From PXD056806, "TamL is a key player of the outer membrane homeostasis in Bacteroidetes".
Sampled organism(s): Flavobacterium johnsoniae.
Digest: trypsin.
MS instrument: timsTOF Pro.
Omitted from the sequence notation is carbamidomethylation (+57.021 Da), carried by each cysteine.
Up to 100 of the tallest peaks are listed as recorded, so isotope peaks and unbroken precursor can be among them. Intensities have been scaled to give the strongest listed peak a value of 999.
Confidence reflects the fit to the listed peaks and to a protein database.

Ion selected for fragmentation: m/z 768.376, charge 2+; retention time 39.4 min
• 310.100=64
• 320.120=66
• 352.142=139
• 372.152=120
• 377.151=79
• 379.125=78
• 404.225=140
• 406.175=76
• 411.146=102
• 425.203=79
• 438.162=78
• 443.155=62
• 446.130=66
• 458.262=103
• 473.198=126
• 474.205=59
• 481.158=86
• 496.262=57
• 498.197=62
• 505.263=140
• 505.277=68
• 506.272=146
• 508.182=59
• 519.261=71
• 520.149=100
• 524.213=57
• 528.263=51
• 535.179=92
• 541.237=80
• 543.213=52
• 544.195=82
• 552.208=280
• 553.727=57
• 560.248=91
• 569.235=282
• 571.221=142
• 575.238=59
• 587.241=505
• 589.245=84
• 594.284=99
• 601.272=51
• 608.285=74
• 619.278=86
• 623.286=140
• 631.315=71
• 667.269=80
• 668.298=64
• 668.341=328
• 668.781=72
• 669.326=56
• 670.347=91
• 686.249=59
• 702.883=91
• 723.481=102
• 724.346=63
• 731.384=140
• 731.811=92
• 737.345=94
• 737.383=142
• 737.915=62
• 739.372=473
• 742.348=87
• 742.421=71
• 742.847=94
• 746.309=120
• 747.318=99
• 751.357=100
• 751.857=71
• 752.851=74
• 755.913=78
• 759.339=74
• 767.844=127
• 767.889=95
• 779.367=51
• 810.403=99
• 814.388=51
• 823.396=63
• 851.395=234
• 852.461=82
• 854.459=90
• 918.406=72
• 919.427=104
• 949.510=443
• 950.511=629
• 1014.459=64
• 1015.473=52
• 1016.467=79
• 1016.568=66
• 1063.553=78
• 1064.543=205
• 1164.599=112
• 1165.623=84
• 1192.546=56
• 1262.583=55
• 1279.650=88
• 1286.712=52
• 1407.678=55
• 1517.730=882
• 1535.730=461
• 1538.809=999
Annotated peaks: y3 = 404.225 | y4 = 505.277 | y5 = 668.341 | y6 = 739.372 | y7 = 852.461 | y8 = 949.510 | y9 = 1063.553 | y10 = 1164.599 | y12 = 1407.678 | b3 = 372.152 | b4 = 473.198 | b5 = 587.241 | y11-NH3²⁺ = 631.315 | b5-H2O = 569.235 | b6-NH3 = 667.269 | b7-H2O = 779.367 | b8-NH3 = 851.395 | b9-NH3 = 1014.459 | b4 13C = 474.205
Interpretation: QENTNPLAYTQTR
Estimated confidence: high, 99%
Mods: none
Calculated mass: 1534.7376 Da
Matched intensity: 26%
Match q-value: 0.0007
Protein match: TonB-linked outer membrane protein, SusC/RagA family (SAMN05444388_101374, A0A1M5GE35)
Organism: Flavobacterium johnsoniae
Neutral mass: 1534.737 Da
Cleavage: one end was not made by the enzyme